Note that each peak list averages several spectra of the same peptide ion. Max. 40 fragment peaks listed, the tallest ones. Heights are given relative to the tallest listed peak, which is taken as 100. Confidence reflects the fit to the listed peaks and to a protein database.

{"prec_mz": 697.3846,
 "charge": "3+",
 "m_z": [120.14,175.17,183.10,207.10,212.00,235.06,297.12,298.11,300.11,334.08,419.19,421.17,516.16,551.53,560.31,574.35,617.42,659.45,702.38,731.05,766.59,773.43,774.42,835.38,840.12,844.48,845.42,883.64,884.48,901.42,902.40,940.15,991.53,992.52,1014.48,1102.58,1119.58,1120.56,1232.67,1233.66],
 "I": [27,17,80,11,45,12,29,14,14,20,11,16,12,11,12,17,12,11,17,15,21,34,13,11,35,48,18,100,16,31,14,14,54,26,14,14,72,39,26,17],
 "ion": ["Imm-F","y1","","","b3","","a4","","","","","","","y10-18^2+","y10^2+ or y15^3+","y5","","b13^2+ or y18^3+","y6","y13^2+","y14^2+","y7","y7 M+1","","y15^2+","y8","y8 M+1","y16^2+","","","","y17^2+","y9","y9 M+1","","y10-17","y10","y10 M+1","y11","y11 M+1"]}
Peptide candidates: {"GGPISFADLIQFAAQSALKR": "confident"}
Formula: C95H152N26O27
Matched intensity: 72%

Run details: Derived from Zea mays. Fragmentation: HCD. MS2 resolution: low (0.5 m/z tolerance).